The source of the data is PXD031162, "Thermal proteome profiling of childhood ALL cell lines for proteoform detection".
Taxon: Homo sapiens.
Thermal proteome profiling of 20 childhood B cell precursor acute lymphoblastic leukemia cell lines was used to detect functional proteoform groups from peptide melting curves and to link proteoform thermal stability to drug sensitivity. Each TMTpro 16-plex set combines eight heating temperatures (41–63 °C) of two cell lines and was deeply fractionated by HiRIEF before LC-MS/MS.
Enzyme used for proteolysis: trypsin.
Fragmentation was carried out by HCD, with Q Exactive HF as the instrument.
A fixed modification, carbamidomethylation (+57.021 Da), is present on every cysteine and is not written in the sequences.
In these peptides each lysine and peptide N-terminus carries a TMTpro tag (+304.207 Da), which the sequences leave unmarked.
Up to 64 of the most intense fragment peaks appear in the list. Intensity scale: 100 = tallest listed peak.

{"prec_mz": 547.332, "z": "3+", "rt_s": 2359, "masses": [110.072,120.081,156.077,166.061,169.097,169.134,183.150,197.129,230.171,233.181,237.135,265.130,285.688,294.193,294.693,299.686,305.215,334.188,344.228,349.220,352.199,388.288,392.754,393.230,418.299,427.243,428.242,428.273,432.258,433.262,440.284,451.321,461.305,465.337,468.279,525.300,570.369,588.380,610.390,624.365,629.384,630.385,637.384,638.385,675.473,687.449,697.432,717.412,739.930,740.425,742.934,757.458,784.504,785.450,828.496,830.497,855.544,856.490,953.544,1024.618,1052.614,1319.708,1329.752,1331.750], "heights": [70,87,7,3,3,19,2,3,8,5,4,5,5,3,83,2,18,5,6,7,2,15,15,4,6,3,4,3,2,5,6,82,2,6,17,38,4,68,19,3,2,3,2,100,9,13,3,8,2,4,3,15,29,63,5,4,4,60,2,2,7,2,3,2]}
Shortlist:
1) YGLFAPVHK 99%
Explained intensity: 85%; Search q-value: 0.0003; Protein's organism: Homo sapiens; Measured neutral mass: 1638.974 Da; Order taken from the database: none
Peak assignments:
638.385,b3+
120.081,F immonium
294.693,y2++
451.321,y1+
110.072,H immonium
588.380,y2+
785.450,b4+
856.490,b5+
525.300,b2+
784.504,y4+
610.390,a3+
169.134,int PV-CO
305.215,cleaved tag
468.279,b1+
392.754,y4++
757.458,a4+
687.449,y3+
1052.614,b7+
440.284,a1+
344.228,y3++
828.496,a5+
334.188,int PVH
570.369,y2-H2O+
237.135,int VH
855.544,y5+
197.129,int PV
169.097,int AP
428.273,y5++
1024.618,a7+
953.544,b6+